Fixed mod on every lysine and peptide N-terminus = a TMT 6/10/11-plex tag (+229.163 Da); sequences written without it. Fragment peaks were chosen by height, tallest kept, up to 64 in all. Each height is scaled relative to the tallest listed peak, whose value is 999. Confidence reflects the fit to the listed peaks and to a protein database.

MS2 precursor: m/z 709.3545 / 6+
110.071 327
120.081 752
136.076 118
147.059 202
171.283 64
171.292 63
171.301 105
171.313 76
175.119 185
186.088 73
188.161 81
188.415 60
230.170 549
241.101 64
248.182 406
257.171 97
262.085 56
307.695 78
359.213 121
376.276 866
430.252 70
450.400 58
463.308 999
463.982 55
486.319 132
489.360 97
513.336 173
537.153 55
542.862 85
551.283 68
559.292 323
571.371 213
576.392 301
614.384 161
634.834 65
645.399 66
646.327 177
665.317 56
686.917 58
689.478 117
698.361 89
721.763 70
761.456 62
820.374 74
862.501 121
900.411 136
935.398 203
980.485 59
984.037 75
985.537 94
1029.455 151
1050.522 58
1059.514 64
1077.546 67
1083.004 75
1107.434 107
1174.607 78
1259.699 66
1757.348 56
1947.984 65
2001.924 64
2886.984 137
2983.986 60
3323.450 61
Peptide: no peptide assigned

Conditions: The material is from Homo sapiens. The sample: strain: HUDEP2; material: cells; mixed conditions: wild type and HBB knockout. Digestion enzyme: trypsin. MS instrument: LTQ Orbitrap | fragmentation: HCD.